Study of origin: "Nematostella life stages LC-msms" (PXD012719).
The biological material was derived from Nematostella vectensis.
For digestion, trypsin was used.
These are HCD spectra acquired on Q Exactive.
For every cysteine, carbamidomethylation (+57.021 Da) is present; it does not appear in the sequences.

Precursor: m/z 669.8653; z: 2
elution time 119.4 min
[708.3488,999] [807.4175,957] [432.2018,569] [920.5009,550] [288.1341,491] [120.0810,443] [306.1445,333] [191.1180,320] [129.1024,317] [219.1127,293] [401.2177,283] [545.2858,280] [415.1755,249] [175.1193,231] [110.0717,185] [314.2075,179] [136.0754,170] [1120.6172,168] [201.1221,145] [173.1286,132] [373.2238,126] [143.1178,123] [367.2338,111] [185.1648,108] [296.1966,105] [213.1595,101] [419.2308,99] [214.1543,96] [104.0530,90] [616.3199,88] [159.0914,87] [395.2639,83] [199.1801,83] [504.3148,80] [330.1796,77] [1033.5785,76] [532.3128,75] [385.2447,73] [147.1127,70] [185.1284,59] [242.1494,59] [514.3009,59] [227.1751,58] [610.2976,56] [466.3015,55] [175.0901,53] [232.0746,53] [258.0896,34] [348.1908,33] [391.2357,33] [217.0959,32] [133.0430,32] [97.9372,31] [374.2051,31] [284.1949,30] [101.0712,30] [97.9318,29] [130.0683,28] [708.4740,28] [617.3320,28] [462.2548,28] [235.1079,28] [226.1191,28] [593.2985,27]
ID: AFSLLVYIPCR, 99%
Mods: only the fixed ones | Calculated monoisotopic mass: 1337.7166 Da | Precursor error: -0.4 ppm | Explained intensity: 79% | Cleavages seen: 8 of 10 | Observed mass: 1337.716 Da
Fragment annotation:
| m/z | ion |
|---|---|
| 120.0810 | imm(F) |
| 133.0430 | imm(C(cam)) |
| 136.0754 | imm(Y) |
| 173.1286 | internal SL-CO |
| 175.1193 | y1 |
| 185.1648 | internal LV-CO |
| 191.1180 | a2 |
| 199.1801 | internal LL-CO |
| 201.1221 | internal SL |
| 213.1595 | internal LV |
| 217.0959 | internal FS-H2O |
| 219.1127 | b2 |
| 227.1751 | internal LL |
| 235.1079 | internal FS |
| 258.0896 | internal PC |
| 288.1341 | b3-H2O |
| 296.1966 | internal SLL-H2O |
| 306.1445 | b3 |
| 314.2075 | internal SLL |
| 330.1796 | internal FSL-H2O |
| 348.1908 | internal FSL |
| 374.2051 | internal YIP |
| 391.2357 | a4 |
| 401.2177 | b4-H2O |
| 415.1755 | y3-NH3 |
| 419.2308 | b4 |
| 432.2018 | y3 |
| 504.3148 | a5 |
| 514.3009 | b5-H2O |
| 532.3128 | b5 |
| 545.2858 | y4 |
| 708.3488 | y5 |
| 807.4175 | y6 |
| 920.5009 | y7 |
| 1033.5785 | y8 |
| 1120.6172 | y9 |